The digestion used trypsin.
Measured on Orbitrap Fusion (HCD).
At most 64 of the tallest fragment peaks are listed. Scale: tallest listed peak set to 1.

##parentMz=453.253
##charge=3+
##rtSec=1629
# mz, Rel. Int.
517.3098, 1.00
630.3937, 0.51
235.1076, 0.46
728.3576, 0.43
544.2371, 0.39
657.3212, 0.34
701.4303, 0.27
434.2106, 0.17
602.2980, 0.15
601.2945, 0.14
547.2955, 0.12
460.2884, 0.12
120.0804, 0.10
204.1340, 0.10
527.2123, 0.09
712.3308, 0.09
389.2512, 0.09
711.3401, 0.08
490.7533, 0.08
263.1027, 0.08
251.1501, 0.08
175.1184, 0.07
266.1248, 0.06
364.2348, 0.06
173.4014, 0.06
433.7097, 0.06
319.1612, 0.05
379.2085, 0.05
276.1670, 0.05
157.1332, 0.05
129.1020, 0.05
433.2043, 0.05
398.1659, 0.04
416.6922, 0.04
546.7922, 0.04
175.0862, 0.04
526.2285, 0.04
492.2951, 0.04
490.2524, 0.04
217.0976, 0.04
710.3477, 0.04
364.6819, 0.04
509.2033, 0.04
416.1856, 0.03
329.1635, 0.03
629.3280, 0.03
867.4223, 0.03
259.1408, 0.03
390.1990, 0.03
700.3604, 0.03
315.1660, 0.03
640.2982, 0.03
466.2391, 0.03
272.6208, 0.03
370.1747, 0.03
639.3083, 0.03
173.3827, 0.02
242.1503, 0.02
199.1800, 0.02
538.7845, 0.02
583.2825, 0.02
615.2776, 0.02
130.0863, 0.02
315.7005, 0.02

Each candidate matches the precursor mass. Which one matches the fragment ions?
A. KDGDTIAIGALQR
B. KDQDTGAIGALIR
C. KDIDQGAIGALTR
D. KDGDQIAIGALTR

The answer is D. The number of matched b and y ions is 2 for A, 1 for B, 12 for C and 14 for D.

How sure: 99%
Labelled peaks: 517.3098 (y5) | 630.3937 (y6) | 728.3576 (b7) | 544.2371 (b5) | 657.3212 (b6) | 701.4303 (y7) | 460.2884 (y4) | 527.2123 (b5-NH3) | 389.2512 (y3) | 175.1184 (y1) | 276.1670 (y2) | 398.1659 (b4-H2O) | 526.2285 (b5-H2O) | 710.3477 (b7-H2O) | 364.6819 (b7(2+)) | 329.1635 (b6(2+)) | 629.3280 (a6) | 259.1408 (y2-NH3) | 700.3604 (a7) | 640.2982 (b6-NH3) | 272.6208 (b5(2+)) | 639.3083 (b6-H2O) | 242.1503 (int QI) | 315.7005 (y6(2+))